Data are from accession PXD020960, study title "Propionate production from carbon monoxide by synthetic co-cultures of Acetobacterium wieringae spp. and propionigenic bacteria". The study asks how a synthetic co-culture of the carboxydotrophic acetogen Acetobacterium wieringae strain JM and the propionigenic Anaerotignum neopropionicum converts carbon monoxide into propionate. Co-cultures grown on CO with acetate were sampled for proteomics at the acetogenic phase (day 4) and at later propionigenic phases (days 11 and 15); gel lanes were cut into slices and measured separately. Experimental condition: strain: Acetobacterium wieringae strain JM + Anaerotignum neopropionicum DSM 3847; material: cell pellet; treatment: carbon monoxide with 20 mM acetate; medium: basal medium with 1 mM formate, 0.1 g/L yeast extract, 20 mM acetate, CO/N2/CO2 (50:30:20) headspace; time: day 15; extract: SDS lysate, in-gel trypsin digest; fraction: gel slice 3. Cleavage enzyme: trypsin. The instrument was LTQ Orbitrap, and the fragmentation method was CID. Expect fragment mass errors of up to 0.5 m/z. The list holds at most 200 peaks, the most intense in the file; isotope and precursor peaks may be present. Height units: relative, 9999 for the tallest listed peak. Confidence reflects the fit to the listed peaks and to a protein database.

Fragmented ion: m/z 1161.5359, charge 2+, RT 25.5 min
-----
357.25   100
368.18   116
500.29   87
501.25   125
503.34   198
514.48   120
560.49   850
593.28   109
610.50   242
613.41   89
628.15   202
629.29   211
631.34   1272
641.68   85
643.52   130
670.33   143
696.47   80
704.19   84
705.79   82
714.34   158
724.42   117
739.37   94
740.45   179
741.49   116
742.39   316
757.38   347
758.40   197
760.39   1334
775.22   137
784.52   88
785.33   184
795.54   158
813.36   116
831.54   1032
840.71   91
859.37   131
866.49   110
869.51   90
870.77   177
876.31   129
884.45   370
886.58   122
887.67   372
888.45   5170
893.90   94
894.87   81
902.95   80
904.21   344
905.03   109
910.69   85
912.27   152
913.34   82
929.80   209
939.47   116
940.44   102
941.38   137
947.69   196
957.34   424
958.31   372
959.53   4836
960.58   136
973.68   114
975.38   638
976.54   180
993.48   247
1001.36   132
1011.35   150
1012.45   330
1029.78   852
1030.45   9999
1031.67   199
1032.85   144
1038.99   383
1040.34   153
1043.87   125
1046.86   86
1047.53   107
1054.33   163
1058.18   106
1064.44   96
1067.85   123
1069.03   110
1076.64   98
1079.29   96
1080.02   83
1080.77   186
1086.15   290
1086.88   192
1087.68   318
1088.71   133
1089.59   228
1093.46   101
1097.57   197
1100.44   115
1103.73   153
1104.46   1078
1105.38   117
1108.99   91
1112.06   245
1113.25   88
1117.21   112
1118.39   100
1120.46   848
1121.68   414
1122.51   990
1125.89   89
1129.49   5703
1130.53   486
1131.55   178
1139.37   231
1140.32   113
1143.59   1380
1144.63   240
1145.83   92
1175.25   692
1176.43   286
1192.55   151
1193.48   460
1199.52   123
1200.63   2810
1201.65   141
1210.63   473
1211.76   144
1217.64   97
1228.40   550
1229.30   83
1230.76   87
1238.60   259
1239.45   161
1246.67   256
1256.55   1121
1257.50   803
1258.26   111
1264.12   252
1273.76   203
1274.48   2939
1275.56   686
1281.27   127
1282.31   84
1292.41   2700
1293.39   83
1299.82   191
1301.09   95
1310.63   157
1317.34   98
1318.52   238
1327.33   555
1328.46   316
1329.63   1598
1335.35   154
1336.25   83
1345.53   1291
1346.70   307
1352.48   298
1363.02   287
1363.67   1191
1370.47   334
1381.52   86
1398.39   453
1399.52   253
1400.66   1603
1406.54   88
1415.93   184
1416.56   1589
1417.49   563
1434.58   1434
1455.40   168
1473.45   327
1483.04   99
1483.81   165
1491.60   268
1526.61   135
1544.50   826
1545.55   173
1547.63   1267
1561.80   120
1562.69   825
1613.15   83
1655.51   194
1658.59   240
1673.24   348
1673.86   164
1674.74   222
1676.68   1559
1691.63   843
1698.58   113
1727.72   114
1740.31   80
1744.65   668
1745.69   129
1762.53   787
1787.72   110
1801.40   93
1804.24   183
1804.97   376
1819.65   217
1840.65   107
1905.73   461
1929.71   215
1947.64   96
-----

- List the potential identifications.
  SGTGNTQEM[+15.9949]AEAVAAGAEAGGAEVK [99%]

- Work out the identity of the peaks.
  y6	560.49
b7-H2O	628.15
b7-NH3	629.29
y7	631.34
y8-H2O	742.39
b8-H2O	757.38
b8-H2O isotope	758.40
y8	760.39
y9	831.54
y10	888.45
b9-H2O	904.21
b9-H2O isotope	905.03
y11	959.53
y11 isotope	960.58
b10-H2O	975.38
b10-H2O isotope	976.54
b10	993.48
y12-H2O	1012.45
y12	1030.45
y22(2+)	1038.99
y23(2+)	1089.59
b11-H2O	1104.46
b11	1122.51
y13	1129.49
y13 isotope	1130.53
b12	1193.48
y14	1200.63
y14 isotope	1201.65
b13-H2O	1274.48
b13	1292.41
b13 isotope	1293.39
y15	1329.63
b14-H2O	1345.53
b14-H2O isotope	1346.70
b14	1363.67
y16	1400.66
b15-H2O	1416.56
b15	1434.58
b16	1491.60
b17-H2O	1544.50
b17-H2O isotope	1545.55
y17	1547.63
b17	1562.69
b18-NH3	1674.74
y18	1676.68
b18	1691.63
b19-H2O	1744.65
y19	1804.97
b20	1819.65
b22-H2O	1929.71

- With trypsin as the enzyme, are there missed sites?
  It has none.